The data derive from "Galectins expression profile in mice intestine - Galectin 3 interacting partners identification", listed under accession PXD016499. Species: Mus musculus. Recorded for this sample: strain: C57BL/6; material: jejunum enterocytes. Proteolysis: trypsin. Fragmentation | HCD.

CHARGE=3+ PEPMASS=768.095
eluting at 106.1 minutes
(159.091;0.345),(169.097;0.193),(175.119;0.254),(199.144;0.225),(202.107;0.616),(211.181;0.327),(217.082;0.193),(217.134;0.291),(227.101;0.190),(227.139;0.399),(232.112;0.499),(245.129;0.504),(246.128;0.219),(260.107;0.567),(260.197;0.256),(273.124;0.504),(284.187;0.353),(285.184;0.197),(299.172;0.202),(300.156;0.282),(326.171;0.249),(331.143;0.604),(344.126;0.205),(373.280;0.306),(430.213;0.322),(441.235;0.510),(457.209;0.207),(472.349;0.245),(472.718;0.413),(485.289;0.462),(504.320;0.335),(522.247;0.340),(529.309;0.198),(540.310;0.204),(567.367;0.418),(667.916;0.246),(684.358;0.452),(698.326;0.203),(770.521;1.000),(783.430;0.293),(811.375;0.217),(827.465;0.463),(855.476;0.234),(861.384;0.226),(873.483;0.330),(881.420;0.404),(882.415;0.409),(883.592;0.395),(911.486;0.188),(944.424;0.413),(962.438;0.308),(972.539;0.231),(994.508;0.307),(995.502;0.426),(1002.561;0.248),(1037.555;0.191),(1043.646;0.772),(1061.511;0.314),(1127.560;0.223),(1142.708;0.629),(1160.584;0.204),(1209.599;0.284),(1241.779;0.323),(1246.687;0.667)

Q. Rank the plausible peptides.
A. C(+57.02)VAVGPGGYTVVVC(+57.02)IGQIVLLK [99%]

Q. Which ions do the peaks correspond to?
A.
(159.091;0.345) ?,(169.097;0.193) ?,(175.119;0.254) ?,(199.144;0.225) ?,(202.107;0.616) ?,(211.181;0.327) ?,(217.082;0.193) ?,(217.134;0.291) ?,(227.101;0.190) ?,(227.139;0.399) ?,(232.112;0.499) a2,(245.129;0.504) ?,(246.128;0.219) ?,(260.107;0.567) b2,(260.197;0.256) y2,(273.124;0.504) ?,(284.187;0.353) ?,(285.184;0.197) ?,(299.172;0.202) internal IGQ,(300.156;0.282) ?,(326.171;0.249) ?,(331.143;0.604) b3,(344.126;0.205) ?,(373.280;0.306) y3,(430.213;0.322) b4,(441.235;0.510) ?,(457.209;0.207) ?,(472.349;0.245) y4,(472.718;0.413) ?,(485.289;0.462) ?,(504.320;0.335) ?,(522.247;0.340) ?,(529.309;0.198) ?,(540.310;0.204) ?,(567.367;0.418) ?,(667.916;0.246) ?,(684.358;0.452) ?,(698.326;0.203) b8,(770.521;1.000) y7,(783.430;0.293) ?,(811.375;0.217) ?,(827.465;0.463) ?,(855.476;0.234) ?,(861.384;0.226) b9,(873.483;0.330) ?,(881.420;0.404) ?,(882.415;0.409) ?,(883.592;0.395) y8,(911.486;0.188) ?,(944.424;0.413) b10-H2O,(962.438;0.308) b10,(972.539;0.231) ?,(994.508;0.307) ?,(995.502;0.426) ?,(1002.561;0.248) ?,(1037.555;0.191) ?,(1043.646;0.772) y9,(1061.511;0.314) b11,(1127.560;0.223) ?,(1142.708;0.629) y10,(1160.584;0.204) b12,(1209.599;0.284) ?,(1241.779;0.323) y11,(1246.687;0.667) ?

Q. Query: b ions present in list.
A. b2, b3, b4, b8, b9, b10, b11 and b12.

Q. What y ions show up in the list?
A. y2, y3, y4, y7, y8, y9, y10 and y11.

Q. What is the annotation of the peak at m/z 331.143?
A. m/z 331.143 is assigned as b3, that is, the first 3 residues (CVA), charge 1+.